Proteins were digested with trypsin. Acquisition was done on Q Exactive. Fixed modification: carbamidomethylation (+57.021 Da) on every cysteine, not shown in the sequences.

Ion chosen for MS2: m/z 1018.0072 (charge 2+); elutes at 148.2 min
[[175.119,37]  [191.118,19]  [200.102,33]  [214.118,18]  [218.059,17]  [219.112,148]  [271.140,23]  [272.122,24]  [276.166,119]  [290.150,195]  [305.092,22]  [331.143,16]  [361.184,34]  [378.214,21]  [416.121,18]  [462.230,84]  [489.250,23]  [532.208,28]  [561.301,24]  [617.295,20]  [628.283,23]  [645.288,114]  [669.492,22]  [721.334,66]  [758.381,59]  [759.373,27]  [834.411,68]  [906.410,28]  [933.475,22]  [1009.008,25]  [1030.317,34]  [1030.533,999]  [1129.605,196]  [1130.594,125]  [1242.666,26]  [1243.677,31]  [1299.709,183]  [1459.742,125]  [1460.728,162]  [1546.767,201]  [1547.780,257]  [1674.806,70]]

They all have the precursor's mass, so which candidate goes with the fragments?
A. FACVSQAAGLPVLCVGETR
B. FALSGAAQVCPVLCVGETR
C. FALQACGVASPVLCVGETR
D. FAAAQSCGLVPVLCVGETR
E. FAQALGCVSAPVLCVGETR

The answer is D.

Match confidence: 0.99
Matched peaks: {"175.119": "y1", "191.118": "a2", "200.102": "int AQ", "214.118": "int AAA", "218.059": "int CG", "219.112": "b2", "271.140": "int AAQ", "276.166": "y2", "290.150": "b3", "305.092": "int SCG", "331.143": "int CGL", "361.184": "b4", "462.230": "y4", "489.250": "b5", "561.301": "y5", "721.334": "y6", "834.411": "y7", "906.410": "b9", "933.475": "y8", "1009.008": "prec-18^2+", "1030.533": "y9", "1129.605": "y10", "1299.709": "y12", "1459.742": "y13", "1546.767": "y14", "1547.780": "y14 iso1", "1674.806": "y15"}